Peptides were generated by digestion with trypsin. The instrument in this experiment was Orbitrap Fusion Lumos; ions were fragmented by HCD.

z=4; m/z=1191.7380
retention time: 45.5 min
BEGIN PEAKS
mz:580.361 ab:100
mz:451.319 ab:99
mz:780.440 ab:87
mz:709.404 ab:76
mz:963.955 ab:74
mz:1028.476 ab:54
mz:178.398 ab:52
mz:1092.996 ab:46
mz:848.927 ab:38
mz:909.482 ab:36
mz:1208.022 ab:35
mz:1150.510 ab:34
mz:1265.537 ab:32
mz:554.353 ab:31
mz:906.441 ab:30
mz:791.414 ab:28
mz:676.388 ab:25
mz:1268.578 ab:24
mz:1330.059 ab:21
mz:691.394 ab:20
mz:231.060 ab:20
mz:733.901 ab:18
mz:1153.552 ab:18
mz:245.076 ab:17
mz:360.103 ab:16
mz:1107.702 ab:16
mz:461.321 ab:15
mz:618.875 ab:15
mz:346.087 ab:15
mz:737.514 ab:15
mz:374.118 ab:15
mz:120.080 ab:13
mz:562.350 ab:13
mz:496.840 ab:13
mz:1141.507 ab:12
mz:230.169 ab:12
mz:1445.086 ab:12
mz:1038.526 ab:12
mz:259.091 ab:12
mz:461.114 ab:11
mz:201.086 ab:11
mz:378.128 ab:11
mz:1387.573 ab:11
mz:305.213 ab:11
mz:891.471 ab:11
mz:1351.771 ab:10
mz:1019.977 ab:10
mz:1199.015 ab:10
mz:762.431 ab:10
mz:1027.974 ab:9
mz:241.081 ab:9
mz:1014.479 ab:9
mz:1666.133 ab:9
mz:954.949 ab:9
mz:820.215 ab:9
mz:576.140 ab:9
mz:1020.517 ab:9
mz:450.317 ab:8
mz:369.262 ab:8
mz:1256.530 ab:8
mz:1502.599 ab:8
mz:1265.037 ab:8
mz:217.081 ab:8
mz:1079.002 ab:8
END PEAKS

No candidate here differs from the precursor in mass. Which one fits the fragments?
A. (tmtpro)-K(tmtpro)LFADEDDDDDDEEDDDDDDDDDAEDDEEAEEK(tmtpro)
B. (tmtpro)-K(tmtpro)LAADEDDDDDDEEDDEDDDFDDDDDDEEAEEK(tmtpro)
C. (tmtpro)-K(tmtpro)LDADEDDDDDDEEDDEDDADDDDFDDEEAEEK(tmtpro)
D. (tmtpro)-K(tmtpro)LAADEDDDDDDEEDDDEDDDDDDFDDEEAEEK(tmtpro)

Answer: D
Compare the matched b and y ions: 10 for A, 29 for B, 12 for C and 31 for D.

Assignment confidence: 99%
Explained peaks: 451.319 = y(1) | 580.361 = y(2) | 709.404 = y(3) | 780.440 = y(4) | 909.482 = y(5) | 1038.526 = y(6) | 1153.552 = y(7) | 1268.578 = y(8) | 737.514 = b(1) | 369.262 = b(1)^2+ | 461.321 = b(3)^2+ | 496.840 = b(4)^2+ | 1107.702 = b(5) | 554.353 = b(5)^2+ | 618.875 = b(6)^2+ | 1351.771 = b(7) | 676.388 = b(7)^2+ | 733.901 = b(8)^2+ | 791.414 = b(9)^2+ | 848.927 = b(10)^2+ | 906.441 = b(11)^2+ | 963.955 = b(12)^2+ | 1028.476 = b(13)^2+ | 1092.996 = b(14)^2+ | 1150.510 = b(15)^2+ | 1208.022 = b(16)^2+ | 1265.537 = b(17)^2+ | 1330.059 = b(18)^2+ | 1387.573 = b(19)^2+ | 1445.086 = b(20)^2+ | 1502.599 = b(21)^2+ | 562.350 = y(2)-H2O | 691.394 = y(3)-H2O | 762.431 = y(4)-H2O | 891.471 = y(5)-H2O | 1020.517 = y(6)-H2O | 954.949 = b(12)-H2O^2+ | 1141.507 = b(15)-H2O^2+ | 1199.015 = b(16)-H2O^2+ | 1256.530 = b(17)-H2O^2+ | 1666.133 = b(24)-H2O^2+ | 201.086 = EA internal | 217.081 = DE-CO internal | 231.060 = DD internal | 241.081 = EE-H2O internal | 245.076 = DE internal | 259.091 = EE internal | 346.087 = DDD internal | 360.103 = DED internal | 374.118 = DEE internal | 378.128 = DDF internal | 461.114 = DDDD internal | 120.080 = F immonium | 305.213 = tag ion